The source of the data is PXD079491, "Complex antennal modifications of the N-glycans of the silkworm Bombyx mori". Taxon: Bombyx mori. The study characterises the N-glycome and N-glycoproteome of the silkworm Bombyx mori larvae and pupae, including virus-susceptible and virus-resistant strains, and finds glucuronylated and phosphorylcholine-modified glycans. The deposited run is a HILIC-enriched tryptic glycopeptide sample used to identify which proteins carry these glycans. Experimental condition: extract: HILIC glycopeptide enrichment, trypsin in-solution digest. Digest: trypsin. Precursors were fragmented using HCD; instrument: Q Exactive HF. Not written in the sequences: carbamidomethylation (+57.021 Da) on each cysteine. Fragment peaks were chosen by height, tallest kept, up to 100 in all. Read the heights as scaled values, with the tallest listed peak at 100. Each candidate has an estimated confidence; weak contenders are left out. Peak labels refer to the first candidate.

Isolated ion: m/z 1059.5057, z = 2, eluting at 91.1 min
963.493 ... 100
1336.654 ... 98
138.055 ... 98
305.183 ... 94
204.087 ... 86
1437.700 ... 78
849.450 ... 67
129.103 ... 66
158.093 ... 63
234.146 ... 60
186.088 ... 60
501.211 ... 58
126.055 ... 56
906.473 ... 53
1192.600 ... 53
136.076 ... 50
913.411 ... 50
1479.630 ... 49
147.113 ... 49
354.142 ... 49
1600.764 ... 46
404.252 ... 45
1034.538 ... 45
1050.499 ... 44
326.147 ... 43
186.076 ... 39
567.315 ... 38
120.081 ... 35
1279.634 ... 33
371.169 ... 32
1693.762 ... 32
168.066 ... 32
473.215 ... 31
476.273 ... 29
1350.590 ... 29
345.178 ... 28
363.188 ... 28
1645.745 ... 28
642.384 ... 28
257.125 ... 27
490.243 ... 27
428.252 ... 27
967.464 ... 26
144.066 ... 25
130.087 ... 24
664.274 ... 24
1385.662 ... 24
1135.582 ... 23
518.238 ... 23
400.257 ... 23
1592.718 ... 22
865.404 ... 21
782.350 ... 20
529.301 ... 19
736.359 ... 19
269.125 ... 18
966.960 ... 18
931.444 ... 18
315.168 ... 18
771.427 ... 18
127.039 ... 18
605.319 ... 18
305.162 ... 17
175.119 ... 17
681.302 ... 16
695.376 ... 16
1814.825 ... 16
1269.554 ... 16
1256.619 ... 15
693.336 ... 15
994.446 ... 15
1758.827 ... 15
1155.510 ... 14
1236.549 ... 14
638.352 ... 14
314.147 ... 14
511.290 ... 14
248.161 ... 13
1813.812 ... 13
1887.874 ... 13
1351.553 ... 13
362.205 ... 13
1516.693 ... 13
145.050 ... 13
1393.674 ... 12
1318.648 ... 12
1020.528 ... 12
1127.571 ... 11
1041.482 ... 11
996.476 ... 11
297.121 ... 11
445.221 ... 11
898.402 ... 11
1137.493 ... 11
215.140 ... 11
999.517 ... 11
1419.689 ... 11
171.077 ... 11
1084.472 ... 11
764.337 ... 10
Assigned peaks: nothing assigned
Putative peptide: unidentified
Measured neutral mass: 2116.997 Da